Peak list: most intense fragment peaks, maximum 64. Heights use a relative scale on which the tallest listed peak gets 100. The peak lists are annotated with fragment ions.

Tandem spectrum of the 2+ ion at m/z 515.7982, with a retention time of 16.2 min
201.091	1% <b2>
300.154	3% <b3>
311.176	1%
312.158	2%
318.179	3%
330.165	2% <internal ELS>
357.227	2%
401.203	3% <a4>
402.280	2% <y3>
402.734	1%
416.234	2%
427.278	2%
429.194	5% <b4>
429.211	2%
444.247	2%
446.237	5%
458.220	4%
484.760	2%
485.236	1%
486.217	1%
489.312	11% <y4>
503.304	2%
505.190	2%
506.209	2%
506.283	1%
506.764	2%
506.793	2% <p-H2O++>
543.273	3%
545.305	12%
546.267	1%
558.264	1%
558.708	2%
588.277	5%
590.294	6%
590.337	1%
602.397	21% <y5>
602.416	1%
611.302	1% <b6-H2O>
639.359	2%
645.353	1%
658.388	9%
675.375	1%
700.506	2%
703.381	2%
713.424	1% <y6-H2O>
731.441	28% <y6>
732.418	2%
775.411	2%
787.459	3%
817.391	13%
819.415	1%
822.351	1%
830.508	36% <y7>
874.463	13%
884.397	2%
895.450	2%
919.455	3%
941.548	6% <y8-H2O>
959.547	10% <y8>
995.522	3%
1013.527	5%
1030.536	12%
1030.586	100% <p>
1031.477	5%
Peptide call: AEVELSVKR
ID confidence: high, 99%
Next best: none
Chemical formula: C44H79N13O15; Error: -0.0 ppm; Bonds covered: 6 of 8; Species: Bos taurus; Order not shown by the fragments: V7-R9

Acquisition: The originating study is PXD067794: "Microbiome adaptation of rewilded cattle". Sample: Bos taurus. Conditions of this sample: material: feces; setting: rewilded free-ranging herd, forest and coastal foraging; extract: microbial cell protein, in-gel tryptic digest. Digestion: trypsin. Instrument for these spectra: timsTOF Pro.